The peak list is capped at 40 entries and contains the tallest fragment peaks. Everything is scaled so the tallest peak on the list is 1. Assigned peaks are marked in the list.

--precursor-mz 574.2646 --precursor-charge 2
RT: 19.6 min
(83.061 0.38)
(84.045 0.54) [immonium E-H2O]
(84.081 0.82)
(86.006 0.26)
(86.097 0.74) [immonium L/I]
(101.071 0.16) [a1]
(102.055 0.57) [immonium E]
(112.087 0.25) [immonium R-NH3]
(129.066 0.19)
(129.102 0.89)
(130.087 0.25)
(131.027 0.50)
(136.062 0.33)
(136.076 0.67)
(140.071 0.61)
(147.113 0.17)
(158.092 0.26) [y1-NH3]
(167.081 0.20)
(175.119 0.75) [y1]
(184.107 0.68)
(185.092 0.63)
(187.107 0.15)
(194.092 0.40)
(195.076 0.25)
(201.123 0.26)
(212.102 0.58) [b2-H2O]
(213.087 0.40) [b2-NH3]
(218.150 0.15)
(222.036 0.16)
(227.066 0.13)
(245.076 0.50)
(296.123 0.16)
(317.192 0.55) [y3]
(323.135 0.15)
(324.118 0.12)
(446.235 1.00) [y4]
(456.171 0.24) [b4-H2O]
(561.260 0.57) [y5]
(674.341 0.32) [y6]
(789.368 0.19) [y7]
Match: QTEDLDEAAR
Match probability: 0.99
PTMs: none | Molecular formula: C45H74N14O21 | Calculated mass: 1146.5153 Da | Precursor mass error: -0.6 ppm | Protein match: Mannitol-specific phosphotransferase enzyme IIA component (mtlA, A0A0B6AB38) | Species: Priestia megaterium | Order not fixed by the main ion series: Q1-E3

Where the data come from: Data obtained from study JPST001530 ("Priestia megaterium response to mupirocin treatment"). The biological source of the sample is Priestia megaterium NBRC 15308 = ATCC 14581. Conditions of this sample: strain: NBRC 15308 (ATCC 14581). The protease used was trypsin. Acquisition instrument: Q Exactive.